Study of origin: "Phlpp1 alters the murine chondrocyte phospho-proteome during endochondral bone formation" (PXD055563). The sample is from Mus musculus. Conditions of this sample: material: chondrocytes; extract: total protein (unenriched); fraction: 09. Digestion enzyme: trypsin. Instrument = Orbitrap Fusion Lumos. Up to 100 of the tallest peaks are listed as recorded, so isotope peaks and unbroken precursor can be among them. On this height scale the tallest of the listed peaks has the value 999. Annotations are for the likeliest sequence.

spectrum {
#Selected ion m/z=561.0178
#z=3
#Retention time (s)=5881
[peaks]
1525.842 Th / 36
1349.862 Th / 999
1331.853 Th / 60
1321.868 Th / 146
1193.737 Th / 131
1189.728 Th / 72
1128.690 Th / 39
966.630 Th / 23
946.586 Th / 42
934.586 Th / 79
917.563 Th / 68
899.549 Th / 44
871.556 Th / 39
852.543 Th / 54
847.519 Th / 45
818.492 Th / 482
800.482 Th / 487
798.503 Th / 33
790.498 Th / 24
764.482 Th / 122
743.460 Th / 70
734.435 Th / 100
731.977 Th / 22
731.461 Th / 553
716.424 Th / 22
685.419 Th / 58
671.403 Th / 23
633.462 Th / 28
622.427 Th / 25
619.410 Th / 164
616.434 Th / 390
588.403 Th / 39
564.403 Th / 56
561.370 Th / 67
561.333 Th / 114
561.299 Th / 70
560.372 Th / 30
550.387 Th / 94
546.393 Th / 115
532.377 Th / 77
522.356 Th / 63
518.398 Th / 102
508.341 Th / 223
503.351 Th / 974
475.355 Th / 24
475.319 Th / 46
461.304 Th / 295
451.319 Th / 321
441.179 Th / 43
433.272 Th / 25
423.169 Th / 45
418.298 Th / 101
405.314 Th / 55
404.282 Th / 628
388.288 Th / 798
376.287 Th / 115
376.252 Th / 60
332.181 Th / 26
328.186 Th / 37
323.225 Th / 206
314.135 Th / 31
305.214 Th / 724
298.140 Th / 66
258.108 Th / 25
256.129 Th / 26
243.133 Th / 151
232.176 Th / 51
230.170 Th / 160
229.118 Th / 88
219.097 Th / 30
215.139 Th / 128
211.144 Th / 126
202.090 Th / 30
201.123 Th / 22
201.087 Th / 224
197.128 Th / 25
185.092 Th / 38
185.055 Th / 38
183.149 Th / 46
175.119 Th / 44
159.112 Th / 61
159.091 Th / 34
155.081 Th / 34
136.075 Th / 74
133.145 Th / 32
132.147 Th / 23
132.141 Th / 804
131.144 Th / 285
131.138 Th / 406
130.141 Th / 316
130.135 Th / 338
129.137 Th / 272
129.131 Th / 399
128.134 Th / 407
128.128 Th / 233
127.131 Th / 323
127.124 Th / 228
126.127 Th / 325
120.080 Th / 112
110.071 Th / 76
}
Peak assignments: b7 = 1349.862; b2 = 503.351; reporter = 132.141; whole tag = 305.214; b1 = 404.282; b4 = 731.461; b5-H2O = 800.482; b5 = 818.492; reporter = 128.134; reporter = 131.138; reporter = 129.131; b3 = 616.434; reporter = 130.135; reporter = 126.127; reporter = 127.131; reporter = 130.141; reporter = 131.144; reporter = 129.137; reporter = 128.128; reporter = 127.124; y2-H2O = 201.087; int SVK[TMTpro] = 619.410; int LE = 243.133; a7 = 1321.868; int LE-CO = 215.139; y4 = 764.482; a1 = 376.287; int K[TMTpro]L = 546.393; int K[TMTpro]L-CO = 518.398; int DSVK[TMTpro] = 734.435; int LD = 229.118; int VK[TMTpro] = 532.377; b6 = 917.563; b7-H2O = 1331.853; b6-H2O = 899.549; int VLD = 328.186; reporter = 133.145; y2-H2O isotope = 202.090; y2 = 219.097; y3 = 332.181; a2 = 475.355; a5 = 790.498; reporter = 132.147; int LD-CO = 201.123; b8++ = 731.977
Peptide call: [TMTpro]-VVLDSVK[TMTpro]LEA (99%)
Molecular formula: C64[13C]14H135N13[15N]4O22; Monoisotopic mass: 1680.0319 Da; Share of listed intensity explained: 71%; Bond coverage: 8 of 9; Source protein: Tubulin-specific chaperone A (Tbca, P48428); Organism: Mus musculus; Order taken from the database: E9-A10